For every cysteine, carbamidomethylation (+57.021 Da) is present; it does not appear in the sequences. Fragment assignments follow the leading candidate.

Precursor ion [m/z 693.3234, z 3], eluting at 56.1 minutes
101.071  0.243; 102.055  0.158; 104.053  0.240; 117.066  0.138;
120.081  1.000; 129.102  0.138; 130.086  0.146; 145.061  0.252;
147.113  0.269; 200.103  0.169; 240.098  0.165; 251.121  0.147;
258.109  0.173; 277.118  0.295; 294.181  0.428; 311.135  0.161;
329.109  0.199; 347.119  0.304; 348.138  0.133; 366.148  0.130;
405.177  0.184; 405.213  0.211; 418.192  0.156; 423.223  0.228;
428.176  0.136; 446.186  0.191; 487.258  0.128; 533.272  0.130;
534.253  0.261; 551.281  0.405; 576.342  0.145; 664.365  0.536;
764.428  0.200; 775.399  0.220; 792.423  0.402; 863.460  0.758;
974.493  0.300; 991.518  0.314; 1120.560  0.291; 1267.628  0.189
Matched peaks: 147.113: y1 +K; 294.181: y2 +F; 423.223: y3 +E; 551.281: y4 +Q; 664.365: y5 +I; 792.423: y6 +Q; 863.460: y7 +A; 991.518: y8 +Q; 1120.560: y9 +E; 1267.628: y10 +F; 145.061: b2 +GS; 347.119: b4 +SN[+0.9840]; 446.186: b5 +V; 129.102: y1-18; 130.086: y1-17; 405.213: y3-18; 533.272: y4-18; 534.253: y4-17; 775.399: y6-17; 974.493: y8-17; 487.258: y8-18^2; 329.109: b4-18; 428.176: b5-18; 117.066: a2; 418.192: a5; 200.103: int(QA); 240.098: int(EQ-18); 258.109: int(EQ); 277.118: int(FE); 348.138: int(FSM-18); 366.148: int(FSM); 405.177: int(FEQ); 101.071: imm Q; 102.055: imm E; 104.053: imm M; 120.081: imm F
Best match: GSSN[+0.9840]VFSMFEQAQIQEFK, 98%
Monoisotopic mass: 2076.9463 Da
Precursor mass error: +1.0 ppm
Cleavages seen: 13 of 17
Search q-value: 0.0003
Neutral mass: 2076.948 Da

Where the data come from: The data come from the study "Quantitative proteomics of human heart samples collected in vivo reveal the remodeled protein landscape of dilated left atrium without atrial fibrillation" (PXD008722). Sample organism: Homo sapiens. Proteins were proteolysed with trypsin. Run on Q Exactive, fragmented with HCD.